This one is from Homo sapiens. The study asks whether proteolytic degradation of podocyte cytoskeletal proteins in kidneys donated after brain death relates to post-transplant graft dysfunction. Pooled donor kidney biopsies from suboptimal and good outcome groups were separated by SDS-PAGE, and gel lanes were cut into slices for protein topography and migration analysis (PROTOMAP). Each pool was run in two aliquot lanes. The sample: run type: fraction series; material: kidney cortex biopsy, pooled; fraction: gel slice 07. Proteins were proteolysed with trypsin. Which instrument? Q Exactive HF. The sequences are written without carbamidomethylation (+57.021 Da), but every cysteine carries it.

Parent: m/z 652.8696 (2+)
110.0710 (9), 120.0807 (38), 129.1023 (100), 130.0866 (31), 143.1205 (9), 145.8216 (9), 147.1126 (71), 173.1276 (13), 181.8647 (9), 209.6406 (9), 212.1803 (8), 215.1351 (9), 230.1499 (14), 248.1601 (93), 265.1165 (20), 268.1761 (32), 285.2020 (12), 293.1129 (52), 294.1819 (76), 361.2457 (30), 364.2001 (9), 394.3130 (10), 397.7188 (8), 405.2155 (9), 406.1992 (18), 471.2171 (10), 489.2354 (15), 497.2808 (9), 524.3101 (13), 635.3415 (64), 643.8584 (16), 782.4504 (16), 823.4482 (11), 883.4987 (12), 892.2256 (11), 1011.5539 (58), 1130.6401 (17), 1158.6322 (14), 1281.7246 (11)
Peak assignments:
y1: 147.11
y2: 294.18
y7²⁺: 397.72
b2: 285.20
b7: 782.45
b8: 883.50
b9: 1011.55
b10: 1158.63
y1-H2O: 129.10
y1-NH3: 130.09
y3-NH3: 405.22
b2-NH3: 268.18
b9-H2O²⁺: 497.28
p-H2O²⁺: 643.86
imm. F: 120.08
Sequence: KRPETVATQFK, probability 0.99
PTMs: none
Theoretical neutral mass: 1303.7248 Da
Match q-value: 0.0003
Protein: Unconventional myosin-Ic (MYO1C, O00159)
Neutral mass: 1303.725 Da
Stretches of unproven order: K1-R2, P3-E4, T5-A7